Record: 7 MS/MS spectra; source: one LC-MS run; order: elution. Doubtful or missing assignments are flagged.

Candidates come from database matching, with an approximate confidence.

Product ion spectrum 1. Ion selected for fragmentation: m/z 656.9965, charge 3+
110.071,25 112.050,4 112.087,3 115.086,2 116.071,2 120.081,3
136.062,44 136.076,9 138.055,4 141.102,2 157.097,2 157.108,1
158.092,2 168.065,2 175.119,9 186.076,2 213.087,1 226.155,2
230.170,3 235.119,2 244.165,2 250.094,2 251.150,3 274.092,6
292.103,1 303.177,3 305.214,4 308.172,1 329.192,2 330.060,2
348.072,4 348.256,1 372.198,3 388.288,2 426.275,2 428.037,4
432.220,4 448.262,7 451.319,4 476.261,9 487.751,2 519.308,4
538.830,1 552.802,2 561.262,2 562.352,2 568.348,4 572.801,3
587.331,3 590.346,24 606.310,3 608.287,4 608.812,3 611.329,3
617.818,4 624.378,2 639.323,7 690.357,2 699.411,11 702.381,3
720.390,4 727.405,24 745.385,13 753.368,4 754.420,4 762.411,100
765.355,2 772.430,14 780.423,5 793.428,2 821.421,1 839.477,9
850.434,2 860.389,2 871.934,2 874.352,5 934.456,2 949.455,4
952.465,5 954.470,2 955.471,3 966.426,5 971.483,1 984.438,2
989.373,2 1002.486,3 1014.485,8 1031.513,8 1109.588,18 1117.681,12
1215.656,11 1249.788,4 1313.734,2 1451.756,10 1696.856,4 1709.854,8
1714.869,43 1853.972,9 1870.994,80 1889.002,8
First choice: [TMTpro]-DVAHLGPDPHRQS[Phospho]R
Chance of being right: 0.99
Error: +1.3 ppm; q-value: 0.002; Source protein: Dihydropyrimidinase-related protein 2 (Dpysl2, A0A8I6ANE0); Measured neutral mass: 1967.968 Da
What each peak is:
110.071 → imm(H)
112.087 → imm(R-NH3)
157.108 → y1-H2O
158.092 → y1-NH3
175.119 → y1
305.214 → intact tag
308.172 → int. VAH
372.198 → y3-H3PO4
487.751 → y8-H3PO4^2
519.308 → b2
562.352 → a3
572.801 → y10-H3PO4^2
590.346 → b3
699.411 → a4
727.405 → b4
762.411 → y6-H3PO4
860.389 → y6
1031.513 → y9-H3PO4
1109.588 → b8
1451.756 → y13-H3PO4

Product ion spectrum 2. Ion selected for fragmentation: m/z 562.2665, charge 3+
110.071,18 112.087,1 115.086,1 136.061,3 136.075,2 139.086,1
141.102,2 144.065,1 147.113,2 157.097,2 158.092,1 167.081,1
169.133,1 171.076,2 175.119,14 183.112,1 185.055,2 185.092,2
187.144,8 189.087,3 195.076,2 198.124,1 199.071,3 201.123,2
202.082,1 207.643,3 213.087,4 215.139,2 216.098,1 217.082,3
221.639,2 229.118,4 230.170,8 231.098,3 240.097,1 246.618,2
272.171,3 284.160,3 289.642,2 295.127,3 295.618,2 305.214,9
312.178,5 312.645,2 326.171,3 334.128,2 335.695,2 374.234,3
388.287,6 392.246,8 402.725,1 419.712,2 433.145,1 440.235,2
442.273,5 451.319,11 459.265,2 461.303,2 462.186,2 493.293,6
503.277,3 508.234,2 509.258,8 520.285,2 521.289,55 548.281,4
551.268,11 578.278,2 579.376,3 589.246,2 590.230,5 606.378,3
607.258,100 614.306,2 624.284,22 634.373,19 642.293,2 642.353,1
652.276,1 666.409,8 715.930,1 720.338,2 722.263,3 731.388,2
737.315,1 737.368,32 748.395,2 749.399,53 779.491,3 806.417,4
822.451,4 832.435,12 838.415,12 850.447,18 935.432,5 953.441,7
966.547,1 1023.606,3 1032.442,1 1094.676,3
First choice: [TMTpro]-SELDTIDS[Phospho]QHR
Chance of being right: 0.99
Error: -0.8 ppm; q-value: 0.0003; Measured neutral mass: 1683.778 Da
What each peak is:
110.071 → imm(H)
112.087 → imm(R-NH3)
158.092 → y1-NH3
175.119 → y1
187.144 → int. TI-CO
189.087 → int. DT-CO
199.071 → int. DT-H2O
201.123 → int. LD-CO
215.139 → int. TI
217.082 → int. DT
229.118 → int. LD
305.214 → intact tag
312.178 → y2
312.645 → y5-H3PO4^2
392.246 → b1
419.712 → y7-H3PO4^2
440.235 → y3
493.293 → a2
503.277 → b2-H2O
509.258 → y4-H3PO4
521.289 → b2
606.378 → a3
624.284 → y5-H3PO4
634.373 → b3
722.263 → y5
731.388 → b4-H2O
737.368 → y6-H3PO4
749.399 → b4
822.451 → a5
832.435 → b5-H2O
838.415 → y7-H3PO4
850.447 → b5
953.441 → y8-H3PO4

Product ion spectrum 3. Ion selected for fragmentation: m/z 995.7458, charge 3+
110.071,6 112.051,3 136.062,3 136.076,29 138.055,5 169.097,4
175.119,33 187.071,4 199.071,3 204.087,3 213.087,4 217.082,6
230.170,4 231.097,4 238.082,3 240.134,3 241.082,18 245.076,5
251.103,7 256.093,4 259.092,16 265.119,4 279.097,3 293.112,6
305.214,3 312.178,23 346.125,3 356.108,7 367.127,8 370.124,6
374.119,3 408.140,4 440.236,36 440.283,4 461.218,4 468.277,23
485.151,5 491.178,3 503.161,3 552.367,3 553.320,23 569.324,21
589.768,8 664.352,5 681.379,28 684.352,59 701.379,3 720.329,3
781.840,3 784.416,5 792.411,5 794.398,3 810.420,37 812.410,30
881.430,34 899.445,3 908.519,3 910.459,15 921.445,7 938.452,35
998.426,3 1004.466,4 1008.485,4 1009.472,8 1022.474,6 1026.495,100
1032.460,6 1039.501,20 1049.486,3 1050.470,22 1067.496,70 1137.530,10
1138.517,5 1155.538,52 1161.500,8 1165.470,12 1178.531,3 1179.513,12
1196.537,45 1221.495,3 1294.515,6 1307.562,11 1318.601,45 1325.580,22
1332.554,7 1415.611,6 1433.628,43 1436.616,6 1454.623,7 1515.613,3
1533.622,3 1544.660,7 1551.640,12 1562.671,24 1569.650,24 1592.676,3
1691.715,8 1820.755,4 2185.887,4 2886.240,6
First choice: [TMTpro]-YTDQS[Phospho]GEEEEDYESEEQIQHR
Chance of being right: 0.99
Error: -0.1 ppm; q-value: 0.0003; Measured neutral mass: 2984.216 Da
What each peak is:
110.071 → imm(H)
136.076 → imm(Y)
175.119 → y1
187.071 → int. GE
199.071 → int. TD-H2O
217.082 → int. TD
231.097 → int. EE-CO
241.082 → int. EE-H2O
245.076 → int. ED
251.103 → int. DY-CO
259.092 → int. EE
265.119 → int. YE-CO
279.097 → int. DY
293.112 → int. YE
305.214 → intact tag
312.178 → y2
346.125 → int. ESE
356.108 → int. EED-H2O
374.119 → int. EED
408.140 → int. EDY
440.236 → y3
440.283 → a1
468.277 → b1
503.161 → int. EEED
553.320 → y4
569.324 → b2
664.352 → y5-NH3
681.379 → y5
684.352 → b3
781.840 → y12^2
784.416 → a4
792.411 → y6-H2O
794.398 → b4-H2O
810.420 → y6
812.410 → b4
881.430 → b5-H3PO4
921.445 → y7-H2O
938.452 → b6-H3PO4
1008.485 → y8-H2O
1009.472 → y8-NH3
1026.495 → y8
1067.496 → b7-H3PO4
1137.530 → y9-H2O
1138.517 → y9-NH3
1155.538 → y9
1165.470 → b7
1196.537 → b8-H3PO4
1294.515 → b8
1318.601 → y10
1325.580 → b9-H3PO4
1415.611 → y11-H2O
1433.628 → y11
1454.623 → b10-H3PO4
1544.660 → y12-H2O
1562.671 → y12
1569.650 → b11-H3PO4
1691.715 → y13
1820.755 → y14

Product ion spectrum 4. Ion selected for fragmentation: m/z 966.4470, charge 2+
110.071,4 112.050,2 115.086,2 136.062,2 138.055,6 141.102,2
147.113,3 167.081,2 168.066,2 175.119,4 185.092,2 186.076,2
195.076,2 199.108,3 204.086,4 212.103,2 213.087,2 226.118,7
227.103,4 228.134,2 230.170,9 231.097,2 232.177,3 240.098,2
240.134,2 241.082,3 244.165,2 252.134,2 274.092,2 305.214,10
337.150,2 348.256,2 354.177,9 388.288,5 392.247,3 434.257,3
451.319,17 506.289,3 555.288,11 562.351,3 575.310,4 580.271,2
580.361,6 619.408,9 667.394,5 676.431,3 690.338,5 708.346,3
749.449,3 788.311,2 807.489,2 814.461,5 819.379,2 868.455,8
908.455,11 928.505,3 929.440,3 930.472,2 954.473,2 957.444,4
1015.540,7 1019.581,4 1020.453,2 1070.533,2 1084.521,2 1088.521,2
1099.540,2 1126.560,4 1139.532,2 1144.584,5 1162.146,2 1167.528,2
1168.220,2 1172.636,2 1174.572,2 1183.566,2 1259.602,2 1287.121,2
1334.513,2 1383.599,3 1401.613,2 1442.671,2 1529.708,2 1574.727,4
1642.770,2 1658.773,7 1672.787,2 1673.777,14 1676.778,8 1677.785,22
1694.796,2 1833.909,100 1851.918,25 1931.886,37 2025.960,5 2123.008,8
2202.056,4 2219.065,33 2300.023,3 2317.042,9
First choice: [TMTpro]-SNS[Phospho]DESNFSEK[TMTpro]
Chance of being right: 0.99
Error: -0.6 ppm; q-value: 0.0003; Source protein: B-cell lymphoma/leukemia 10 (Bcl10, Q9QYN5); Measured neutral mass: 1930.879 Da
What each peak is:
305.214 → intact tag
392.247 → b1
451.319 → y1
506.289 → b2
562.351 → y2-H2O
575.310 → b3-H3PO4
580.361 → y2
667.394 → y3
690.338 → b4-H3PO4
788.311 → b4
814.461 → y4
819.379 → b5-H3PO4
928.505 → y5
957.444 → parent-H2O^2
1015.540 → y6
1020.453 → b7-H3PO4
1126.560 → y7-H2O
1144.584 → y7
1167.528 → b8-H3PO4
1259.602 → y8
1334.513 → b9-H2O
1383.599 → b10-H3PO4
1442.671 → y10-H3PO4
1931.886 → parent

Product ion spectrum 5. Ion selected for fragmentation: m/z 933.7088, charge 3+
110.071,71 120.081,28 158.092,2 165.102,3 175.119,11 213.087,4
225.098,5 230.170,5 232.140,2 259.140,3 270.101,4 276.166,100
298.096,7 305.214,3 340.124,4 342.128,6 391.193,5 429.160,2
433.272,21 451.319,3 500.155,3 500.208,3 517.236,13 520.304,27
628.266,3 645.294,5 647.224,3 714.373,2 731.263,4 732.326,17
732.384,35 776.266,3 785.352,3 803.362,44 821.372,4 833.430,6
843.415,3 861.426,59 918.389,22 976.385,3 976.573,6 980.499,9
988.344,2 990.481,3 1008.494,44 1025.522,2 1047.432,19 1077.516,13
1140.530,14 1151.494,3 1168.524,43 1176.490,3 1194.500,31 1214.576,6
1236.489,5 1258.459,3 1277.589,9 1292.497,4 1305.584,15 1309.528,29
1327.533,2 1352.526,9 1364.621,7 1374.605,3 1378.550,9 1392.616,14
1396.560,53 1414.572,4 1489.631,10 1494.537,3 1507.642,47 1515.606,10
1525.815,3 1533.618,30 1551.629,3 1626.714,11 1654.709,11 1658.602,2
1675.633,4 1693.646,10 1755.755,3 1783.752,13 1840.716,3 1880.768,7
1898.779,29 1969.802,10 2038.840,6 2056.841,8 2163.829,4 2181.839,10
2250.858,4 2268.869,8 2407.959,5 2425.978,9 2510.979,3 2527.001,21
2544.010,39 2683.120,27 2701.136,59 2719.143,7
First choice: [TMTpro]-QSPDEFC[Carbamidomethyl]HSDFEDASQGS[Phospho]DTR
Chance of being right: 0.98
Error: -1.5 ppm; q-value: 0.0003; Source protein: Potassium channel tetramerization domain containing 16 (Kctd16, A0ABK0M5I7); Measured neutral mass: 2798.105 Da
What each peak is:
110.071 → imm(H)
120.081 → imm(F)
158.092 → y1-NH3
175.119 → y1
213.087 → int. PD
225.098 → int. HS
259.140 → y2-NH3
270.101 → int. C[Carbamidomethyl]H-CO
276.166 → y2
298.096 → int. C[Carbamidomethyl]H
305.214 → intact tag
340.124 → int. HSD
342.128 → int. PDE
391.193 → y3
429.160 → int. SPDE
433.272 → b1
500.155 → int. C[Carbamidomethyl]HSD
517.236 → y5-H3PO4
520.304 → b2
645.294 → y6-H3PO4
714.373 → b4-H2O
732.326 → y7-H3PO4
732.384 → b4
803.362 → y8-H3PO4
833.430 → a5
843.415 → b5-H2O
861.426 → b5
918.389 → y9-H3PO4
980.499 → a6
990.481 → b6-H2O
1008.494 → b6
1047.432 → y10-H3PO4
1140.530 → a7
1151.494 → b7-NH3
1168.524 → b7
1194.500 → y11-H3PO4
1277.589 → a8
1305.584 → b8
1309.528 → y12-H3PO4
1364.621 → a9
1374.605 → b9-H2O
1392.616 → b9
1396.560 → y13-H3PO4
1489.631 → b10-H2O
1494.537 → y13
1507.642 → b10
1533.618 → y14-H3PO4
1626.714 → a11
1654.709 → b11
1693.646 → y15-H3PO4
1755.755 → a12
1783.752 → b12
1840.716 → y16-H3PO4
1880.768 → b13-H2O
1898.779 → b13
1969.802 → b14
2038.840 → b15-H2O
2056.841 → b15
2181.839 → y19-H3PO4
2268.869 → y20-H3PO4
2425.978 → b19-H3PO4

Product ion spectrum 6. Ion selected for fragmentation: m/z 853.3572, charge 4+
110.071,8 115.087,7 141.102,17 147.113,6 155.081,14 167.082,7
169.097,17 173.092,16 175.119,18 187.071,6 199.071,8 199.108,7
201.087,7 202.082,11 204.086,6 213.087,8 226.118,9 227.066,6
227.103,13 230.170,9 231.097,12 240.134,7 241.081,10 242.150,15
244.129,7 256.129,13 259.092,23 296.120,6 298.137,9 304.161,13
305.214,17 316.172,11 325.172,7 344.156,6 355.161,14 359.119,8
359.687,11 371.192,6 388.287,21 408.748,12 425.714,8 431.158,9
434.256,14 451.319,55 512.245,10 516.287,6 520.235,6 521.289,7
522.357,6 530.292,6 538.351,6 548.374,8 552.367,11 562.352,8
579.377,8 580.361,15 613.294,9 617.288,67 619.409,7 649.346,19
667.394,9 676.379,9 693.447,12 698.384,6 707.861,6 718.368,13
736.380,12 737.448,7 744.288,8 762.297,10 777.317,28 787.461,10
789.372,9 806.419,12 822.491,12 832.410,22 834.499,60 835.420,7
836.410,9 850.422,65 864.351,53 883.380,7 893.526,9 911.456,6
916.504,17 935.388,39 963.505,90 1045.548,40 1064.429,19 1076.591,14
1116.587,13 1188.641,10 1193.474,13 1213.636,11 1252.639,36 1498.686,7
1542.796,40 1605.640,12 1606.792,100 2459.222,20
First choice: [TMTpro]-ESQSNLIADGDGSEVS[Phospho]DEEEASC[Carbamidomethyl]PSEER
Chance of being right: 0.75
Alternatives: [TMTpro]-ESQSNLIADGDGS[Phospho]EVSDEEEASC[Carbamidomethyl]PSEER (0.25)
Source protein: Cyclin-G-associated kinase (Gak, P97874); Measured neutral mass: 3409.400 Da
What each peak is under the best match:
175.119 → y1
304.161 → y2
305.214 → intact tag
359.119 → int. ADGD
434.256 → b1
520.235 → y4
521.289 → b2
617.288 → y5
649.346 → b3
718.368 → b4-H2O
736.380 → b4
777.317 → y6
832.410 → b5-H2O
850.422 → b5
864.351 → y7
935.388 → y8
963.505 → b6
1064.429 → y9
1076.591 → b7
1193.474 → y10
1605.640 → y14-H3PO4

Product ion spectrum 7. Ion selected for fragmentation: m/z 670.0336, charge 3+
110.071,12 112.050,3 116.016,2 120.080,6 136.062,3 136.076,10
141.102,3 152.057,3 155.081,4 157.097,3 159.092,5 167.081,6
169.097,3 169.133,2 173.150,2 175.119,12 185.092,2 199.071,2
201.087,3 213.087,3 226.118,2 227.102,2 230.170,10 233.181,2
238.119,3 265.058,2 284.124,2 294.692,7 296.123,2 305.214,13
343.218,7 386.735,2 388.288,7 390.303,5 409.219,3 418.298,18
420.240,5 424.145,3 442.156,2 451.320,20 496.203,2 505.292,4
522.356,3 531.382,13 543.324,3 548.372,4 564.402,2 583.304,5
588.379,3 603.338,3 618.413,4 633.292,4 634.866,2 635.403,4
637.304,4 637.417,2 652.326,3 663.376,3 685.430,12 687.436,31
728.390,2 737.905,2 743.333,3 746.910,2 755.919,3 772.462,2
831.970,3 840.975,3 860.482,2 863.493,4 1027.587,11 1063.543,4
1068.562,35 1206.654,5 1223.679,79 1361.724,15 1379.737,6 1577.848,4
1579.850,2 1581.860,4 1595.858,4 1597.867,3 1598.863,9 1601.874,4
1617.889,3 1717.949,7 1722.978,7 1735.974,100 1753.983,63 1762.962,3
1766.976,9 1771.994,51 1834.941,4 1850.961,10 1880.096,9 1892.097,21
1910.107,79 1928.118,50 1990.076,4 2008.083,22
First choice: [TMTpro]-LLSS[Phospho]PGK[TMTpro]NNSFR
Chance of being right: 0.99
Error: -0.5 ppm; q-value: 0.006; Source protein: Electroneutral sodium bicarbonate exchanger 1 (Slc4a8, Q6RVG2); Measured neutral mass: 2007.079 Da
What each peak is:
120.080 → imm(F)
175.119 → y1
305.214 → intact tag
390.303 → a1
409.219 → y3
418.298 → b1
531.382 → b2
603.338 → y8-H2O^2
618.413 → b3
637.304 → y5
687.436 → b4-H3PO4
746.910 → y11-H3PO4^2
1206.654 → y8-NH3
1223.679 → y8
1379.737 → y10-H3PO4
1581.860 → b9-H2O
2008.083 → parent

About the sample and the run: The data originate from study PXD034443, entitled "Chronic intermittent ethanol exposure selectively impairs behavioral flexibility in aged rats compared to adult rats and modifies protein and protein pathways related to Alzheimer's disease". Species of origin: Rattus norvegicus. The sample: material: hippocampus; time: young adult (8 weeks old at start); extract: phosphopeptide enrichment; tmt mix: ethanol gavage and water gavage rats; fraction: 3. The protease here was trypsin. Which instrument? Q Exactive HF.